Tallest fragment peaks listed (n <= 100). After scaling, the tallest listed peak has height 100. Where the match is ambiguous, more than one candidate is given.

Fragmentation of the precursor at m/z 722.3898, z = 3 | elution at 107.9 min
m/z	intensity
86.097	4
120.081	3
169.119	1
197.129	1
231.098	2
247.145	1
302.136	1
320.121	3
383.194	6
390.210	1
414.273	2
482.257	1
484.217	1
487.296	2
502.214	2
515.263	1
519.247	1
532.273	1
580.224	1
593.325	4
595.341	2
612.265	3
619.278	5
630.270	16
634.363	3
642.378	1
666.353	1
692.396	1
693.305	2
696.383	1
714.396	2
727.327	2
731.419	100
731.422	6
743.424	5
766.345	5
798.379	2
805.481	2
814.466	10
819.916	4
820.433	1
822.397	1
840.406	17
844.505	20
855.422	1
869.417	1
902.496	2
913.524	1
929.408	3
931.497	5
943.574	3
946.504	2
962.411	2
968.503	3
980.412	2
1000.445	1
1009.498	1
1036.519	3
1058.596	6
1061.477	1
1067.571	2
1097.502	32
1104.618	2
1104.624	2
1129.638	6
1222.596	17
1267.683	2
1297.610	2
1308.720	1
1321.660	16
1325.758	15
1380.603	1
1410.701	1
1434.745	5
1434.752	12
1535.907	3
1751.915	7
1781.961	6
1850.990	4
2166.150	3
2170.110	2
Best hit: TEAEAQPLPVADVLPFLQAR
Probability: 0.99
Mods: none
Precursor error: -2.4 ppm
Share of listed intensity explained: 62%
Bonds covered: 13 of 19
Observed mass: 2164.148 Da
Assignments:
- 487.30: y4
- 634.36: y5
- 731.42: y6
- 844.51: y7
- 943.57: y8
- 1058.60: y9
- 1129.64: y10
- 1325.76: y12
- 1535.91: y14
- 231.10: b2
- 302.14: b3
- 502.21: b5
- 630.27: b6
- 727.33: b7
- 840.41: b8
- 1036.52: b10
- 1222.60: b12
- 1321.66: b13
- 1434.75: b14
- 714.40: y6-17
- 1308.72: y12-17
- 612.27: b6-18
- 822.40: b8-18
- 197.13: int(PV)
- 383.19: int(PVAD)
- 482.26: int(PVADV)
- 593.33: int(PLPVAD)
- 595.34: int(PVADVL)
- 86.10: L/I immonium
- 120.08: F immonium
Further peaks fit a co-eluting peptide: TAEDYLGETVTEAVITVPAYFNDSQR [z=4] - y3 390.21, b5 580.22, y5 619.28, b6 693.31, y6 766.35, y7 929.41, y8 1000.45, y9 1097.50, y11 1297.61, y12 1410.70

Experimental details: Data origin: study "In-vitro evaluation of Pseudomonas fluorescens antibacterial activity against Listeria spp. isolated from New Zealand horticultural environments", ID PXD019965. Sample source (organism): Pseudomonas fluorescens. Sample details: material: cells; medium: BHI broth; time: 24 h growth; extract: whole-cell lysate, tryptic digest. Proteins were digested with trypsin. MS used: TripleTOF 6600.